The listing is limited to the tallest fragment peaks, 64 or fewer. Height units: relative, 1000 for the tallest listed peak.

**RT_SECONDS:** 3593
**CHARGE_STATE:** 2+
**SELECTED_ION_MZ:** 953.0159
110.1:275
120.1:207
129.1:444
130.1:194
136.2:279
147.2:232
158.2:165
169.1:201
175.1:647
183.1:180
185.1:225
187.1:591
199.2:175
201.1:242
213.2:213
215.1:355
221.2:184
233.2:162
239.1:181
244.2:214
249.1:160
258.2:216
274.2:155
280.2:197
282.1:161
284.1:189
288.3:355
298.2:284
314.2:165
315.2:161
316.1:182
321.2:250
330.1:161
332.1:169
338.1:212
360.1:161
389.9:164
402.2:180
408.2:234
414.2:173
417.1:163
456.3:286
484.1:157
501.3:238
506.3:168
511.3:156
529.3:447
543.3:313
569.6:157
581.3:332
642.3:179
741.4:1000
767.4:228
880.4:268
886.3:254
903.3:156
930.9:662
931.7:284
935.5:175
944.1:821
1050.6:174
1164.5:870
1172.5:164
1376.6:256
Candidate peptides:
1) TIGTRPDNGLLSVGVSYR [firm]
PTMs: none | Chemical formula: C82H137N25O27 | Error: +3.0 ppm | Matched intensity: 45% | Cleavages seen: 9 of 17 | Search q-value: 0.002 | Precursor neutral mass: 1904.017 Da | Stretches of unproven order: T1-I2, G3-R5, P6-D7, G9-L10, S12-V13, G14-S16
What each peak is: y1+ = 175.1; y2+ = 338.1; y5+ = 581.3; y7+ = 767.4; y8+ = 880.4; y10+ = 1050.6; y11+ = 1164.5; y13+ = 1376.6; b2+ = 215.1; b5+ = 529.3; b7+ = 741.4; y2-NH3+ = 321.2; y3-NH3+ = 408.2; y4-H2O+ = 506.3; b5-H2O+ = 511.3; a2+ = 187.1; a3+ = 244.2; a5+ = 501.3; p-H2O++ = 944.1; immonium Y = 136.2

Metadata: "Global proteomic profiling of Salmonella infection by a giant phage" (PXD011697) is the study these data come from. The biological material was derived from Salmonella phage SPN3US. The sample: material: cells; medium: M9CA medium with glucose. Protease for the digest: trypsin. Instrument for these spectra: Orbitrap Fusion Lumos. Low-resolution MS/MS; allow 0.5 m/z on fragment masses.